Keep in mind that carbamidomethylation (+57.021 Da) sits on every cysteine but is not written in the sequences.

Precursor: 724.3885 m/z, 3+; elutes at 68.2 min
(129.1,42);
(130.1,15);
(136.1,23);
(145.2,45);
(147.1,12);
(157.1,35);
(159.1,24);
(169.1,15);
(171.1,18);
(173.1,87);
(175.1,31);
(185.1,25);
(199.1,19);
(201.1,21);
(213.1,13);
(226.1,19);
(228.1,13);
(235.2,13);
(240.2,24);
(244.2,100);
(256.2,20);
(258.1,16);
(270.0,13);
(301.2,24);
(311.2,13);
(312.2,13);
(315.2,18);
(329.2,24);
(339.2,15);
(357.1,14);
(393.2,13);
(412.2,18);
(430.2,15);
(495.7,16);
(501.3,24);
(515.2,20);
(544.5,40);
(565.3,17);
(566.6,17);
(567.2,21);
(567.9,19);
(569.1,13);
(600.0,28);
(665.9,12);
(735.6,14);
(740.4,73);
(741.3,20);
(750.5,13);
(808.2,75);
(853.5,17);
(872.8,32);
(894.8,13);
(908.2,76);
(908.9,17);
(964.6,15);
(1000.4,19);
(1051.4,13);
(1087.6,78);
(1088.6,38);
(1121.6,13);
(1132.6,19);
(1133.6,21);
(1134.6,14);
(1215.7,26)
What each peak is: 145.2 a2+ | 157.1 y1-H2O+ | 159.1 imm. W | 173.1 b2+ | 175.1 y1+ | 226.1 b3-H2O+ | 244.2 b3+ | 258.1 y4++ | 329.2 a4+ | 339.2 b4-H2O+ | 357.1 b4+ | 501.3 y12+++ | 515.2 y4+ | 544.5 y9++ | 740.4 y6+ | 741.3 y6+ M+1 | 808.2 y14++ | 853.5 y7+ | 872.8 y15++ | 908.2 y16++ | 964.6 y17++ | 1000.4 y18++ | 1087.6 y9+ | 1088.6 y9+ M+1 | 1215.7 y10+
First choice: TAAIAEGGWVQPHLPKPWGR
Estimated confidence: firm
Alternative assignments: none found
Modified residues: none
Calculated mass: 2170.1436 Da
Precursor error: +0.0 ppm
Bond coverage: 12 of 19
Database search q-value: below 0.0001
Observed mass: 2170.144 Da
Stretches of unproven order: T1-A2, W9-V10, P12-H13, P15-K16, P17-G19

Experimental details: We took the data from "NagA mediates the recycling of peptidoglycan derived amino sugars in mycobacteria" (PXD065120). Species: Mycolicibacterium smegmatis. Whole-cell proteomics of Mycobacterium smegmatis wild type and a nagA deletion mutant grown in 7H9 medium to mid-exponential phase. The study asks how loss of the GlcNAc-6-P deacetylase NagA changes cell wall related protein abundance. The sample: material: whole cells; medium: Middlebrook 7H9; time: mid-exponential phase (OD600 0.8); genotype: nagA deletion mutant. The digestion used trypsin. Source instrument: Orbitrap Fusion. Low-resolution MS/MS; allow 0.5 m/z on fragment masses.